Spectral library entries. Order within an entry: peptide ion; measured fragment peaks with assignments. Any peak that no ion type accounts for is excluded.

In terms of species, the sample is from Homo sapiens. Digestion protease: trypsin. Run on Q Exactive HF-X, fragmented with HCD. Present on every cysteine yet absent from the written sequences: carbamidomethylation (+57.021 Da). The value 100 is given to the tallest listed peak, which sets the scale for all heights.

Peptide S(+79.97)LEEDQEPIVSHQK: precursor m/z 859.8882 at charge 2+
[225.099] 6 "internal SH"
[241.082] 9 "internal EE-H2O"
[244.094] 6 "internal DQ"
[253.095] 6 "a2"
[258.145] 6 "y2-NH3"
[259.092] 6 "internal EE"
[275.172] 8 "y2"
[281.091] 7 "b2"
[312.156] 38 "b3-H3PO4"
[355.123] 7 "internal EDQ-H2O"
[373.136] 8 "internal EDQ"
[410.133] 8 "b3"
[412.229] 15 "y3"
[441.198] 16 "b4-H3PO4"
[499.263] 50 "y4"
[556.228] 21 "b5-H3PO4"
[598.337] 22 "y5"
[662.364] 9 "internal PIVSHQ"
[684.288] 12 "b6-H3PO4"
[719.839] 5 "y12 2+"
[808.470] 100 "y7"
[810.898] 67 "prec-H3PO4 2+"
[813.327] 26 "b7-H3PO4"
[919.507] 11 "y8-H2O"
[937.512] 19 "y8"
[1048.552] 15 "y9-NH3"
[1065.567] 10 "y9"
[1180.596] 23 "y10"
[1291.628] 7 "y11-H2O"
[1292.607] 6 "y11-NH3"
[1309.639] 32 "y11"
How sure: 0.99

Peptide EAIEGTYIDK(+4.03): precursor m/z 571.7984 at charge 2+
[201.088] 59 "b2"
[215.139] 18 "internal IE-CO"
[243.134] 23 "internal IE"
[265.120] 4 "internal TY"
[266.165] 50 "y2"
[270.110] 6 "internal EGT-H2O"
[288.120] 6 "internal EGT"
[296.161] 22 "b3-H2O"
[304.130] 18 "internal GTY-H2O"
[314.172] 8 "b3"
[322.139] 12 "internal GTY"
[379.250] 32 "y3"
[392.184] 5 "internal YID"
[401.206] 4 "internal IEGT"
[425.201] 4 "b4-H2O"
[435.225] 5 "internal GTYI"
[451.183] 6 "internal EGTY"
[542.315] 23 "y4"
[643.363] 12 "y5"
[682.369] 8 "y6-H2O"
[700.383] 97 "y6"
[811.416] 45 "y7-H2O"
[829.427] 100 "y7"
[942.511] 28 "y8"
[1013.542] 6 "y9"
How sure: 0.99